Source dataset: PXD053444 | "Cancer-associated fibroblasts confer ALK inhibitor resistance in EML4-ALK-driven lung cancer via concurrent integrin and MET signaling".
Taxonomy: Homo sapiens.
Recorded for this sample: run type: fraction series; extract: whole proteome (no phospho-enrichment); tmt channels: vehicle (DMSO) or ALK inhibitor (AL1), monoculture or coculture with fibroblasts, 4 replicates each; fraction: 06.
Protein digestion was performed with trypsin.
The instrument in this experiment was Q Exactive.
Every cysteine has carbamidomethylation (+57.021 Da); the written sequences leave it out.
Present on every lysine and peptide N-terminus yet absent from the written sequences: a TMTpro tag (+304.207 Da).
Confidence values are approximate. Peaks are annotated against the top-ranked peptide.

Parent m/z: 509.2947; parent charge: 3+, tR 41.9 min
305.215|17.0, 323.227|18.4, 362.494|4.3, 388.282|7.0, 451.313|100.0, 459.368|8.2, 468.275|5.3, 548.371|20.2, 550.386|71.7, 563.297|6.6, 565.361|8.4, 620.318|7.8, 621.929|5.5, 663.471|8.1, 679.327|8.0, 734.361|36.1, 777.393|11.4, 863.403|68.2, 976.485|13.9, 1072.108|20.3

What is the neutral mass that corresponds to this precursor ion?
1524.862 Da; that is (m/z − 1.00728) times 3.

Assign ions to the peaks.
305.215: intact tag | 451.313: y1 | 550.386: y2 | 563.297: b2 | 620.318: b3 | 663.471: y3 | 734.361: b4 | 863.403: b5 | 976.485: b6

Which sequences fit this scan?
EEGNELVK (very strong, 99%)

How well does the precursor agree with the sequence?
Since the calculated m/z is 509.2954, the error works out to -1.4 ppm.

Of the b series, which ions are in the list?
b2, b3, b4, b5 and b6.

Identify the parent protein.
Mitochondrial import receptor subunit TOM34 (TOMM34, Q15785), residues 198 to 205.